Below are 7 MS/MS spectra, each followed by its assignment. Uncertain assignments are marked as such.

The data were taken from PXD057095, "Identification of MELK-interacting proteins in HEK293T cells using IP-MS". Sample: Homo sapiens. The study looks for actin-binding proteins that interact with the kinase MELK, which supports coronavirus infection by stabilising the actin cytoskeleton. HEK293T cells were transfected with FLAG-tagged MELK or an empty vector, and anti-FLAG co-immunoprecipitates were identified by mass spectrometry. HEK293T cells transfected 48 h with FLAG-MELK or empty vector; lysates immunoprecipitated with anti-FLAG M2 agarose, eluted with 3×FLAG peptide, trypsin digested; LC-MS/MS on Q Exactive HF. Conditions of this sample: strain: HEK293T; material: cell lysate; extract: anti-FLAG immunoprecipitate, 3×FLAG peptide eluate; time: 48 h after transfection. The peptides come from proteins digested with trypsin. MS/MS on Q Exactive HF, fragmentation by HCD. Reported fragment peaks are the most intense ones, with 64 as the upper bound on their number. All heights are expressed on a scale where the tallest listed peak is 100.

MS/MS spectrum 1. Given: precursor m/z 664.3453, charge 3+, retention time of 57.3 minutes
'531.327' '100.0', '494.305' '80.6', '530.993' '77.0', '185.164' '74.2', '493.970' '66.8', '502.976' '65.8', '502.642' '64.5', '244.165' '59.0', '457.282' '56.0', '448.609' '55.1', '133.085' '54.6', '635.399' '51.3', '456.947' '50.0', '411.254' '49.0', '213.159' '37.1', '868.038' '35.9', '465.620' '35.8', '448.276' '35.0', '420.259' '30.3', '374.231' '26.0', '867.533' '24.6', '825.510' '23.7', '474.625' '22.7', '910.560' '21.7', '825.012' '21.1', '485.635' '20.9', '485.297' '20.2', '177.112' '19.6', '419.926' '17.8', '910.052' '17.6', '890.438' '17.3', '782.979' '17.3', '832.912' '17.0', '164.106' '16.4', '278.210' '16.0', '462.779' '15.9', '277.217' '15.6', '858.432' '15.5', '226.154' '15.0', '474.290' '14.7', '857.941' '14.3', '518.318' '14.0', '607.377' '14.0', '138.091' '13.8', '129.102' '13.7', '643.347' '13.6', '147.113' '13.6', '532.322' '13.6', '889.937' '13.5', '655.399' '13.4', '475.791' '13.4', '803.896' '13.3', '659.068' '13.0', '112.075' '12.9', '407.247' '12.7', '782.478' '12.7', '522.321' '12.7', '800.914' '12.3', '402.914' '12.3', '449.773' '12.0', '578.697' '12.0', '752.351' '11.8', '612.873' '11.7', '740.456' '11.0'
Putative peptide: LVNPDQLLNEIM[Oxidation]SILPK and a calcium ion in place of two protons (+37.947 Da), position not fixed by the fragments
How sure: 0.35
Identified fragments: [(129.102, "y1-H2O+"), (147.113, "y1+"), (185.164, "a2+"), (213.159, "b2+"), (226.154, "y2-H2O+"), (244.165, "y2+"), (800.914, "y14-CH4SO++"), (832.912, "y14++"), (857.941, "y15-CH4SO++"), (889.937, "y15++"), (890.438, "y15++ isotope")]

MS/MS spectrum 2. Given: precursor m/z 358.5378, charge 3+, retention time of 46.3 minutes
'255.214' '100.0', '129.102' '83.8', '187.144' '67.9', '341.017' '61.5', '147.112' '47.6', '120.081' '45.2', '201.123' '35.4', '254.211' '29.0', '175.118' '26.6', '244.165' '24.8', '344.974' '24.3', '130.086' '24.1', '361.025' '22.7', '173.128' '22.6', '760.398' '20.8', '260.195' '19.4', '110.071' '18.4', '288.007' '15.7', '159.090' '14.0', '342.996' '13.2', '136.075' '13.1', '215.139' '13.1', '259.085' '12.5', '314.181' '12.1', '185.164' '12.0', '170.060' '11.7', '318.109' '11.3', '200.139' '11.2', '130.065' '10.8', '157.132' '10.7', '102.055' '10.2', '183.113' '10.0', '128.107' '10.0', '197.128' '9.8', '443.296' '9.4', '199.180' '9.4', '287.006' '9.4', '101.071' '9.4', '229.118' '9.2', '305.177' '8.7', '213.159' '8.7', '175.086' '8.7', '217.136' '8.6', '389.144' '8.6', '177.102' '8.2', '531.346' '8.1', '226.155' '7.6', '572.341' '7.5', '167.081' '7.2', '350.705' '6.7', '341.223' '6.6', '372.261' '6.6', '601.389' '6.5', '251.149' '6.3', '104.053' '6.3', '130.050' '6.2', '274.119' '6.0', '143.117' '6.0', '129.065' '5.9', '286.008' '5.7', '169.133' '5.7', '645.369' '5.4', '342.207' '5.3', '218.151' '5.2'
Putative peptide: VTLDW[Oxidation]AKPK
How sure: 0.90
Modifications: oxidation on W5
Identified fragments: [(129.102, "y1-H2O+"), (130.086, "y1-NH3+"), (147.112, "y1+"), (159.090, "imm(W)"), (173.128, "a2+"), (183.113, "b2-H2O+"), (201.123, "b2+"), (226.155, "y2-H2O+"), (244.165, "y2+"), (372.261, "y3+"), (389.144, "internal-DW[Oxidation]A"), (443.296, "y4+"), (645.369, "y5+"), (760.398, "y6+")]

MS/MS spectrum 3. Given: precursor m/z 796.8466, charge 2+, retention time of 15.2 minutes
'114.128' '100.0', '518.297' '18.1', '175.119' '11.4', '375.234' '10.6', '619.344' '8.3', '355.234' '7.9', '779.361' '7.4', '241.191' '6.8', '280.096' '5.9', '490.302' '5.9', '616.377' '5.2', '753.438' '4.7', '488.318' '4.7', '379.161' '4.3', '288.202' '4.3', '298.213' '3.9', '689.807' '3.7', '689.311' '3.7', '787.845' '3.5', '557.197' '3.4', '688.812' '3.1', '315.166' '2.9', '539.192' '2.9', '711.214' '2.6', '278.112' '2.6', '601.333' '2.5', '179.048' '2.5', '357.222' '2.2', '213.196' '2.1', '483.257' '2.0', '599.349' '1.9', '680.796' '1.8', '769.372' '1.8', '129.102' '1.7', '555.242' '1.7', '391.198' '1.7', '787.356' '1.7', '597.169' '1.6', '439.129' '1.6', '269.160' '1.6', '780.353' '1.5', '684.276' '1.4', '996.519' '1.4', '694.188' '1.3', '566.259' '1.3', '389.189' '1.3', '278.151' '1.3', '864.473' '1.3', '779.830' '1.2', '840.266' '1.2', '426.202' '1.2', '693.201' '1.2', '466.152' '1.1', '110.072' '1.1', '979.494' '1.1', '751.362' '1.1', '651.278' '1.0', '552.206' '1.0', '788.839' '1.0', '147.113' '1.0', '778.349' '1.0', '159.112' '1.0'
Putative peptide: VDNDENEHQLSLR + an aluminium ion in place of three protons (+23.958 Da) (site open)
How sure: 0.90
Identified fragments: [(110.072, "imm(H)"), (175.119, "y1+"), (288.202, "y2+"), (357.222, "y3-H2O+"), (375.234, "y3+"), (488.318, "y4+"), (597.169, "b5+"), (599.349, "y5-NH3+"), (616.377, "y5+"), (693.201, "b6-H2O+"), (694.188, "b6-NH3+"), (711.214, "b6+"), (753.438, "y6+"), (787.845, "precursor-H2O++"), (864.473, "y7-H2O+"), (979.494, "y8-NH3+"), (996.519, "y8+")]

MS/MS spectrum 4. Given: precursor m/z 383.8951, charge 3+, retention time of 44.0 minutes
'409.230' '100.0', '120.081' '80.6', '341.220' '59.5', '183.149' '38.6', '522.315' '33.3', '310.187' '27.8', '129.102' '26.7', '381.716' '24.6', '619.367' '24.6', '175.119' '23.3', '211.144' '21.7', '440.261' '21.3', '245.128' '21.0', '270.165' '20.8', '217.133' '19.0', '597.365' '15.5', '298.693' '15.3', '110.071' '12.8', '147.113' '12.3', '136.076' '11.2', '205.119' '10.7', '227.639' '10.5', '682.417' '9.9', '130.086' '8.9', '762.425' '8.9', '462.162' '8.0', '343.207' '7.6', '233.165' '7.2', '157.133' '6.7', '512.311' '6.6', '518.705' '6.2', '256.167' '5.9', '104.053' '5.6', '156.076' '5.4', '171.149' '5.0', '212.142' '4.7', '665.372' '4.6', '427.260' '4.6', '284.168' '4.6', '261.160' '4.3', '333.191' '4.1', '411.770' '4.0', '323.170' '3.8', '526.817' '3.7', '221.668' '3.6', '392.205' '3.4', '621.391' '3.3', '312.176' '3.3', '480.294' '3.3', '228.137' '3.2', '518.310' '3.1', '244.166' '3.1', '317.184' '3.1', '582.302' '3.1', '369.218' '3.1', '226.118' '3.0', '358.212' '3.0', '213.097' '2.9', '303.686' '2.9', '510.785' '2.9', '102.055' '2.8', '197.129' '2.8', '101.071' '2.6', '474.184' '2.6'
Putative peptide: KQTKFEVLR as its M+1 isotope
How sure: 0.25
Other candidates: LPPRLSAGNPK (confidence 0.05)
Different peptides fit this precursor.
Identified fragments (top candidate): [(101.071, "imm(Q)"), (102.055, "imm(E)"), (120.081, "b2-H2O++"), (175.119, "y1+"), (317.184, "b5++"), (358.212, "b3+"), (381.716, "b6++"), (762.425, "b6+")]

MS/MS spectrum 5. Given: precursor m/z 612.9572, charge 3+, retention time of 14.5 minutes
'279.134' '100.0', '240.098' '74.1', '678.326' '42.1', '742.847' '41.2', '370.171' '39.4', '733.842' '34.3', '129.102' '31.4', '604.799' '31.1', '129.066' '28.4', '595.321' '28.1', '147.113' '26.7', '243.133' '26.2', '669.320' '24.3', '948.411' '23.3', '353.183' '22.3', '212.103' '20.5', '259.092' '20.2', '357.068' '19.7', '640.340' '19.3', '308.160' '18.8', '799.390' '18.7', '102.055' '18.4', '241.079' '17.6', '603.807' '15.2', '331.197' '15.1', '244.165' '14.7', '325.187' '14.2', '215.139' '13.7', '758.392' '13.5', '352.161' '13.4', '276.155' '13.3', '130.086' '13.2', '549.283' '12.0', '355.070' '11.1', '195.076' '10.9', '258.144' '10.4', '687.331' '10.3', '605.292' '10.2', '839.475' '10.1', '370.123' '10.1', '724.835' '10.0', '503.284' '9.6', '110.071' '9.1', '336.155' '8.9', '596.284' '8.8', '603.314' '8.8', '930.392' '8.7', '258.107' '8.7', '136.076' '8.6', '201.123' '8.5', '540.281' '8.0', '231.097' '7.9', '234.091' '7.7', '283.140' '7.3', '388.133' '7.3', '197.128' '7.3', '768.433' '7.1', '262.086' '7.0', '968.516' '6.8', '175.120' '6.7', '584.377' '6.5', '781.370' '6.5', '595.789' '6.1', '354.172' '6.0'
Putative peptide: not identified

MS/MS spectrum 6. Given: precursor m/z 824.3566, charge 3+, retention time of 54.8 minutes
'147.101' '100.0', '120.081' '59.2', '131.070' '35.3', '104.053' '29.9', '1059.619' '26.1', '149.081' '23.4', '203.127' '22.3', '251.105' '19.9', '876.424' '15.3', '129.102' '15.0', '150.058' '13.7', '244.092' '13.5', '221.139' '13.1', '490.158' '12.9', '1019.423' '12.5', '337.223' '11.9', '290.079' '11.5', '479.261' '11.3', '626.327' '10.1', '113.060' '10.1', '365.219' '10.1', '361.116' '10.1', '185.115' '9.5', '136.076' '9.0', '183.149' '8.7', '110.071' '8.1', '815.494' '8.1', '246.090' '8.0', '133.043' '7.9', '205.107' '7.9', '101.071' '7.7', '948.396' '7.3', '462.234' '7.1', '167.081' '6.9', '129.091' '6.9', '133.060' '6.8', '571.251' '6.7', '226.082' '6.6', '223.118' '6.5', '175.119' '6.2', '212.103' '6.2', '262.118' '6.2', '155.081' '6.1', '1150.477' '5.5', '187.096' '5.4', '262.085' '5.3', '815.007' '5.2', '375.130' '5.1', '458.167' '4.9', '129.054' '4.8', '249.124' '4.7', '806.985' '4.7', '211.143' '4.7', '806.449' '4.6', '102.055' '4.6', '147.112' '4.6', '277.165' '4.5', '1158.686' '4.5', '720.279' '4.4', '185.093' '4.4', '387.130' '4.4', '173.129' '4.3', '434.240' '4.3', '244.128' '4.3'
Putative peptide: NPTDEYLDAMMNEAPGPINFTM
How sure: 0.90
Modifications: none
Identified fragments: [(102.055, "imm(E)"), (104.053, "imm(M)"), (120.081, "imm(F)"), (136.076, "imm(Y)"), (150.058, "y1+"), (212.103, "b2+"), (251.105, "y2+"), (365.219, "internal-PGPI"), (375.130, "internal-MNE"), (479.261, "internal-PGPIN"), (626.327, "internal-PGPINF"), (720.279, "b6+"), (876.424, "y8+"), (948.396, "b8+"), (1019.423, "b9+"), (1150.477, "b10+")]

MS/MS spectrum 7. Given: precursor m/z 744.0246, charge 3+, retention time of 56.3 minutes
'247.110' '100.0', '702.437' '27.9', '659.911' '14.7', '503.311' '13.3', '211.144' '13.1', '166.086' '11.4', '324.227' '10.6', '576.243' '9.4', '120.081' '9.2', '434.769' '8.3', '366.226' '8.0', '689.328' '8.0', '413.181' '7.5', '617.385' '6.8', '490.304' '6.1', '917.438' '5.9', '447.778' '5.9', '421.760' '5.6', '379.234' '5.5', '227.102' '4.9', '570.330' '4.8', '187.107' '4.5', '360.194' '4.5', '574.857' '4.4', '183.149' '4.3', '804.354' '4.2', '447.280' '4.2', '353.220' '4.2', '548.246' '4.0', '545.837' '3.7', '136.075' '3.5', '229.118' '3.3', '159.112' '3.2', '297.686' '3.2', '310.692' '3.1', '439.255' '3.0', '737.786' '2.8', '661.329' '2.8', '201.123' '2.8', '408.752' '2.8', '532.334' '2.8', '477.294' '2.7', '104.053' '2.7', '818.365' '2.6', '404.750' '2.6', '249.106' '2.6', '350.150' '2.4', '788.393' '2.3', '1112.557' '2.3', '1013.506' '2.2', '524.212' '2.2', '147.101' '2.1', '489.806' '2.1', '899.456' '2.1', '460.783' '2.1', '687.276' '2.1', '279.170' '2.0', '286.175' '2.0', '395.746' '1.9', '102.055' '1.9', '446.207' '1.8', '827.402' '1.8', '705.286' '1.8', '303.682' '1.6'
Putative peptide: SVVC[Carbamidomethyl]PILDEVIMGYNC[Carbamidomethyl]TIF
How sure: 0.85
Modifications: carbamidomethylation on C4 and carbamidomethylation on C16
Identified fragments: [(102.055, "imm(E)"), (104.053, "imm(M)"), (120.081, "imm(F)"), (136.075, "imm(Y)"), (159.112, "a2+"), (166.086, "y1+"), (187.107, "b2+"), (279.170, "y2+"), (286.175, "b3+"), (446.207, "b4+"), (1112.557, "b10+")]